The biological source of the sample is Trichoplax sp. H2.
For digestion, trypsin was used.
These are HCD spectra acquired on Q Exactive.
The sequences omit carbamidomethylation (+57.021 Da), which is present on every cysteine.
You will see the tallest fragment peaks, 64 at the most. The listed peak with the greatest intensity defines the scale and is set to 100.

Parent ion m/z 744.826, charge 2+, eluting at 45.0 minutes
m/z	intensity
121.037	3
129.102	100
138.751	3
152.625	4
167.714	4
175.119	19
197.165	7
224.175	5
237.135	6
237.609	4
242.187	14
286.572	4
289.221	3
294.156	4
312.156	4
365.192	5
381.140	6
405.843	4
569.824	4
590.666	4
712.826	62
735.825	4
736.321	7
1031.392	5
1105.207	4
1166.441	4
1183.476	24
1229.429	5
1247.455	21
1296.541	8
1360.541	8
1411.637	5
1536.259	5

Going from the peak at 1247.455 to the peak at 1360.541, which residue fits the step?
Subtraction gives 113.086, which matches the residue mass of leucine or isoleucine (L/I) (113.084).

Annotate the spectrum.
175.119 = y(1), 224.175 = b(2)-H2O, 242.187 = b(2), 294.156 = b(5)++, 712.826 = p-CH4SO++, 735.825 = p-H2O++, 736.321 = p-NH3++, 1031.392 = y(7), 1183.476 = y(9)-CH4SO, 1247.455 = y(9), 1360.541 = y(10)

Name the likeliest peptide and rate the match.
KLSEEEM(ox)QCYR - high

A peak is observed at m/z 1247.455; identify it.
Ion y(9) is the peak at m/z 1247.455: the last 9 residues (SEEEMQCYR), charge 1+.